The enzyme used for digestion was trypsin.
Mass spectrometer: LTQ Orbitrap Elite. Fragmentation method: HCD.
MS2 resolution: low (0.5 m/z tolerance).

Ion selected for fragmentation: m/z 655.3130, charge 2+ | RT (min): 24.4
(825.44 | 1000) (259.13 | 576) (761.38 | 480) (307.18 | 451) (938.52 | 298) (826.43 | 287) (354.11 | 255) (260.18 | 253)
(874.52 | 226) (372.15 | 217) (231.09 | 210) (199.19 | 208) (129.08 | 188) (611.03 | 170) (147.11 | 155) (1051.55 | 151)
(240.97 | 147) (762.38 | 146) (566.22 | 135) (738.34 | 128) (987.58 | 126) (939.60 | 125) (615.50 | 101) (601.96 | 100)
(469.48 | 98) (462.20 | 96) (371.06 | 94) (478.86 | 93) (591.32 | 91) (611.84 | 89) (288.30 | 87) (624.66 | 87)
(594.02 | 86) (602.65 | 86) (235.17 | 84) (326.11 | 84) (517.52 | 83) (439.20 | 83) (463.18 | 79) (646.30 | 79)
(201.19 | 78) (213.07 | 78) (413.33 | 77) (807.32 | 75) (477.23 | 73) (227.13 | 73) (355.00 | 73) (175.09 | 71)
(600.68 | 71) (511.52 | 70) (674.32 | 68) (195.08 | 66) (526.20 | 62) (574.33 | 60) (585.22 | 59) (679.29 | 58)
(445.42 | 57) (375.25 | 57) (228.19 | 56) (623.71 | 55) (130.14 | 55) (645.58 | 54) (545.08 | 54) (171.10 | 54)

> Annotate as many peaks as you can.
129.08 (y1-18) | 147.11 (y1) | 231.09 (a2) | 259.13 (b2) | 260.18 (y2) | 354.11 (b3-18) | 355.00 (b3-18 M+1) | 372.15 (b3) | 375.25 (y3) | 413.33 (y7^2) | 462.20 (y4) | 574.33 (y5-17) | 591.32 (y5) | 646.30 (precursor-18^2) | 738.34 (y6) | 807.32 (y7-18) | 825.44 (y7) | 826.43 (y7 M+1) | 938.52 (y8) | 939.60 (y8 M+1) | 1051.55 (y9)

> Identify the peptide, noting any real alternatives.
#1 EELISM(ox)ESDIK - high, 99%